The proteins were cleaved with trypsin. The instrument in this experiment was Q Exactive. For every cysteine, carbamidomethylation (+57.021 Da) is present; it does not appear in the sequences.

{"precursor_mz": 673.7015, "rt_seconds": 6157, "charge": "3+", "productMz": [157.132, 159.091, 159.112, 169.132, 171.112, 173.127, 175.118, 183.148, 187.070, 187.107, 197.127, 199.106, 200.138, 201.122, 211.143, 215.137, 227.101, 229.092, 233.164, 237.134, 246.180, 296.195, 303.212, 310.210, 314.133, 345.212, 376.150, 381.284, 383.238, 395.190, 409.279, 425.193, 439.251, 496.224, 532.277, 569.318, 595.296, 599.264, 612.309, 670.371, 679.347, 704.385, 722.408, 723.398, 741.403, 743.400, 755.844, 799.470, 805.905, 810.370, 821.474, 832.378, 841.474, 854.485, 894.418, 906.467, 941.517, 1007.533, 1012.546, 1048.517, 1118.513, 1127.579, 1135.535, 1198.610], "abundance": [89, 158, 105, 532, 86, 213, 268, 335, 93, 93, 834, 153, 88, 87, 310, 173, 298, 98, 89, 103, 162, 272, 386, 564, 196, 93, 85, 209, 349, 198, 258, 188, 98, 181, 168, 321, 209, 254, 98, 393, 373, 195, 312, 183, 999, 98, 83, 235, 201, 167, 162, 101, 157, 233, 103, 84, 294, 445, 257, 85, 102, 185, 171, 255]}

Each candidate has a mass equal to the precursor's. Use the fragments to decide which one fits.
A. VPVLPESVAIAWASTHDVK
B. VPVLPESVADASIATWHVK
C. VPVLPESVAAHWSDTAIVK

Select B (VPVLPESVADASIATWHVK). Matching b and y ions: 9 for A, 17 for B and 9 for C.

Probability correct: 99%
Explained peaks: 159.091 -> Imm-W; 159.112 -> internal-SV-CO; 169.132 -> a2; 171.112 -> internal-VA; 173.127 -> internal-SI-CO; 183.148 -> internal-LP-CO; 187.070 -> internal-AD; 187.107 -> internal-SV; 197.127 -> b2; 199.106 -> internal-PE-CO; 201.122 -> internal-SI; 211.143 -> internal-LP; 227.101 -> internal-PE; 237.134 -> internal-HV; 246.180 -> y2; 296.195 -> b3; 310.210 -> internal-PVL; 314.133 -> internal-PES; 381.284 -> a4; 383.238 -> y3; 409.279 -> b4; 425.193 -> internal-TWH; 439.251 -> internal-VLPE; 569.318 -> y4; 599.264 -> internal-PESVAD; 670.371 -> y5; 704.385 -> b7-H2O; 722.408 -> b7; 723.398 -> y6-H2O; 741.403 -> y6; 805.905 -> y15++; 821.474 -> b8; 854.485 -> y7; 941.517 -> y8; 1007.533 -> b10; 1012.546 -> y9; 1127.579 -> y10; 1198.610 -> y11